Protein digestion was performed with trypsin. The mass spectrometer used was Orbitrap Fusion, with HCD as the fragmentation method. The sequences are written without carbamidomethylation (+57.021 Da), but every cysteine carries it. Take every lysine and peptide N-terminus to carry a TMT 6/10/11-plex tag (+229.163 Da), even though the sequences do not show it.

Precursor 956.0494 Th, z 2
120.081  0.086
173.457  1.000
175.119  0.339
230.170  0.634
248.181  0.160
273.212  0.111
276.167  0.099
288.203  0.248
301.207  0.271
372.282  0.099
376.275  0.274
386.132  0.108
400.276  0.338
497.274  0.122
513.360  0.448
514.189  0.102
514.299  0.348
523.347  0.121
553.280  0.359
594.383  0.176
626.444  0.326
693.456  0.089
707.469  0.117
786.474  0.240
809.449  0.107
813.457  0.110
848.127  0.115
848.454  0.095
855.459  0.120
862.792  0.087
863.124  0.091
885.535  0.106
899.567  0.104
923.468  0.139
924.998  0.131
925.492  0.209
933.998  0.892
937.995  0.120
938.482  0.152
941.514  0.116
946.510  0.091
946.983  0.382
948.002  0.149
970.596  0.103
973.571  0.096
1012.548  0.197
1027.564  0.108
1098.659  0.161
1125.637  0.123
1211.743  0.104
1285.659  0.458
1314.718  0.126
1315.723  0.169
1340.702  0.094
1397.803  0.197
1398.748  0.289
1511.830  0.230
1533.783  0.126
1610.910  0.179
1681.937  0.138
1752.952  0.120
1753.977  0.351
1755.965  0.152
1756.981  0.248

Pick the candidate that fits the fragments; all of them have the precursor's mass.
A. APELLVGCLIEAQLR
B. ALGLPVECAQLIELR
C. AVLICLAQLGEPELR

C fits best.

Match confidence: very high, 99%
Annotation: [(175.12, "y1"), (288.20, "y2"), (514.30, "y4"), (813.46, "y7"), (941.51, "y8"), (1012.55, "y9"), (1125.64, "y10"), (1285.66, "y11"), (1398.75, "y12"), (1511.83, "y13"), (1610.91, "y14"), (301.21, "b1"), (400.28, "b2"), (513.36, "b3"), (626.44, "b4"), (786.47, "b5"), (899.57, "b6"), (970.60, "b7"), (1098.66, "b8"), (1211.74, "b9"), (1397.80, "b11"), (497.27, "y4-NH3"), (273.21, "a1"), (372.28, "a2"), (230.17, "intact tag")]